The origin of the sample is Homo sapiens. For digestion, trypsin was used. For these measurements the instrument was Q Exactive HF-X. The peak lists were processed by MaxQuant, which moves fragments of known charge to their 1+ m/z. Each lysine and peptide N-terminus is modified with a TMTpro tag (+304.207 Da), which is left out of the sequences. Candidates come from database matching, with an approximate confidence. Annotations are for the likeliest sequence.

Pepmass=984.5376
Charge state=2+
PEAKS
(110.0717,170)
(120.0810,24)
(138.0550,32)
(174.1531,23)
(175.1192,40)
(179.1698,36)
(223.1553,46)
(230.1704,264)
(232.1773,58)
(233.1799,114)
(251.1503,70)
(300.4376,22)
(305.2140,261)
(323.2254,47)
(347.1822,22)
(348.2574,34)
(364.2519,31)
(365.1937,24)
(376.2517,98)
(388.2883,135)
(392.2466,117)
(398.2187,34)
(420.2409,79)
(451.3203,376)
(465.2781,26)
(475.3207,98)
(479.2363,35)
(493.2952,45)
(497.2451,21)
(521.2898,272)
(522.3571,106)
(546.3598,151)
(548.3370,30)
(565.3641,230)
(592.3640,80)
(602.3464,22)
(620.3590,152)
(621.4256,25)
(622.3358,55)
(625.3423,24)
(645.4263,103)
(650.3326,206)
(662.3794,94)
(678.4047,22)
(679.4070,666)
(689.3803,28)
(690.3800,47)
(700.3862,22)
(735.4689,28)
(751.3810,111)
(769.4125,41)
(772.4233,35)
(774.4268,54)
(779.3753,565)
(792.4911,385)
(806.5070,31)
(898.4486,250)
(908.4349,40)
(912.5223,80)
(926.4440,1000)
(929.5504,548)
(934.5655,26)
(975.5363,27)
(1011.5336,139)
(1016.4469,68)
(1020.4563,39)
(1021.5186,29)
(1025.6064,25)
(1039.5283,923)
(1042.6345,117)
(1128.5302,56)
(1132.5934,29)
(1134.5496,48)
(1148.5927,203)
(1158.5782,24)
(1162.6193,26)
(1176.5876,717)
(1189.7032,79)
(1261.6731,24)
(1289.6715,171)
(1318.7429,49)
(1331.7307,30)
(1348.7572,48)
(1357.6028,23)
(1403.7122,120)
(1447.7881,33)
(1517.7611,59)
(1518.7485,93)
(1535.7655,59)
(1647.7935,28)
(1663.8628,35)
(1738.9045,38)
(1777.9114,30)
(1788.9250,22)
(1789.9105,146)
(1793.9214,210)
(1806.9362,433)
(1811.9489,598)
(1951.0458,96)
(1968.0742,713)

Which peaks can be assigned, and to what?
y1 at 451.32, y2 at 565.36, y3 at 679.41, y4 at 792.49, y5 at 929.55, y5^2 at 465.28, y6 at 1042.63, y7 at 1189.70, y8 at 1318.74, y9 at 1447.79, b1 at 392.25, b2 at 521.29, b3 at 650.33, b4 at 779.38, b5 at 926.44, b6 at 1039.53, b7 at 1176.59, b8 at 1289.67, b9 at 1403.71, b10 at 1517.76, y2-17 at 548.34, y3-17 at 662.38, y5-17 at 912.52, y6-17 at 1025.61, b5-18 at 908.43, b6-18 at 1021.52, b7-18 at 1158.58, a1 at 364.25, a2 at 493.30, a3 at 622.34, a4 at 751.38, a5 at 898.45, a6 at 1011.53, a7 at 1148.59, a8 at 1261.67, precursor-18^2 at 975.54, precursor at 1968.07, int(IH-28) at 223.16, int(IH) at 251.15, int(HIN) at 365.19, int(FIH) at 398.22, int(HINN) at 479.24, imm(H) at 110.07, imm(F) at 120.08, intact tag at 305.21

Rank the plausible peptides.
SEEEFIHINNK (very strong, 99%)